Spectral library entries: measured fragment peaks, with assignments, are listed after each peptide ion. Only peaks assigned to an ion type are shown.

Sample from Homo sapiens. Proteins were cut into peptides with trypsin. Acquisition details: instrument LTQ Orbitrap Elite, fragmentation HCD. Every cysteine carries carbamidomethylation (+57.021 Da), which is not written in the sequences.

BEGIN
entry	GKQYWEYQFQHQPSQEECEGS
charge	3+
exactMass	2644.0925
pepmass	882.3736
290.081 = 100 "int(EC)"
145.061 = 98 "y2-18"
133.043 = 91 "immonium C(cam)"
163.071 = 77 "y2"
159.091 = 58 "immonium W"
812.864 = 54 "b12^2 isotope"
1033.460 = 54 "b16^2 isotope"
186.123 = 51 "b2"
812.367 = 41 "b12^2"
1097.489 = 41 "b17^2"
477.245 = 39 "b4"
1623.752 = 39 "b12"
347.103 = 38 "int(CEG)"
1032.965 = 38 "b16^2"
571.239 = 38 "int(PSQEE)"
314.182 = 35 "b3"
663.323 = 34 "b5"
792.366 = 34 "b6"
968.445 = 33 "b15^2"
136.076 = 32 "immonium Y"
452.146 = 31 "y4"
434.134 = 31 "y4-18"
262.086 = 29 "int(EC-28)"
1083.495 = 28 "b8"
272.070 = 28 "int(EC-18)"
895.409 = 27 "b14-18^2"
274.103 = 27 "y3-18"
955.433 = 25 "b7"
120.081 = 24 "immonium F"
959.440 = 22 "b15-18^2"
266.125 = 22 "int(QH)"
442.193 = 21 "int(PSQE)"
296.173 = 19 "b3-18"
904.417 = 17 "b14^2"
478.228 = 17 "b7^2"
313.150 = 15 "int(QPS)"
END
Confidence in the match: 99%